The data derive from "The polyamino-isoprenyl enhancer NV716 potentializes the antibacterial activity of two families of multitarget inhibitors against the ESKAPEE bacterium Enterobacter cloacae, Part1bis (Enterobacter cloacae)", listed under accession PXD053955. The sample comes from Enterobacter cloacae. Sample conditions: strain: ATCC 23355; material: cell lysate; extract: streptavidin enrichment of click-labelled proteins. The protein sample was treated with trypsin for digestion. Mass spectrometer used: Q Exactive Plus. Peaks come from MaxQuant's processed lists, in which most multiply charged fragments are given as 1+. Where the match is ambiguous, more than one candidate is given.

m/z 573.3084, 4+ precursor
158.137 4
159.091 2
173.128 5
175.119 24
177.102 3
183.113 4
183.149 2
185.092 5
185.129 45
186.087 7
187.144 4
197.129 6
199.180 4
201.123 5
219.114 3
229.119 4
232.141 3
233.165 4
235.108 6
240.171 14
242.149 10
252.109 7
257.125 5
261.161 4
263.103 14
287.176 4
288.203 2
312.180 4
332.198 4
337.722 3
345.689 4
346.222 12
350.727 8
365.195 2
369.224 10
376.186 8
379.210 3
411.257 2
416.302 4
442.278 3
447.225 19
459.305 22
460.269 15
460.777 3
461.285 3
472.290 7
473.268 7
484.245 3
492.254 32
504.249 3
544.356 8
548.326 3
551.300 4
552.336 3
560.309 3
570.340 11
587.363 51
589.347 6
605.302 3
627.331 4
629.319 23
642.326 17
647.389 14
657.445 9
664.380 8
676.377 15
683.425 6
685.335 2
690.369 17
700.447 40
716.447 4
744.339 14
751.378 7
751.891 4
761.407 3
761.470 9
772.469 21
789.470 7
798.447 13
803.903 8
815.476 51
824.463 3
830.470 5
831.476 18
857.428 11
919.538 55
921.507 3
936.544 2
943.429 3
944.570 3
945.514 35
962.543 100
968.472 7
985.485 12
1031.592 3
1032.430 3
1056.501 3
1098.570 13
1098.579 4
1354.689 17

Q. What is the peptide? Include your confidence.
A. SPLIHQLFAGQLQIDHPYGR, probability 0.99

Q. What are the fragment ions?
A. y1 at 175.12 | b2 at 185.09 | y2 at 232.14 | AGQ internal at 257.13 | LFA internal at 332.20 | IHQ internal at 379.21 | b4 at 411.26 | PLIH internal at 461.29 | y8-H2O(2+) at 484.25 | y4 at 492.25 | b5 at 548.33 | PLIHQ internal at 589.35 | y10-NH3(2+) at 605.30 | y16(3+) at 627.33 | y5 at 629.32 | y11(2+) at 642.33 | b6 at 676.38 | y6 at 744.34 | y13(2+) at 751.38 | a7 at 761.47 | b7 at 789.47 | y7 at 857.43 | b8 at 936.54 | y8-NH3 at 968.47 | y8 at 985.49 | y9 at 1098.57 | y12 at 1354.69

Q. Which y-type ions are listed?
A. y1, y2, y4, y5, y6, y7, y8, y9, y11, y12, y13 and y16.

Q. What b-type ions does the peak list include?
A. b2, b4, b5, b6, b7 and b8.

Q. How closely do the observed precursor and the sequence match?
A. Calculated m/z 573.3077 implies an error of +1.2 ppm.

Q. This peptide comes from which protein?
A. Shikimate dehydrogenase (NADP(+)) (aroE, A0A7H8UKL5), residues 16 to 35.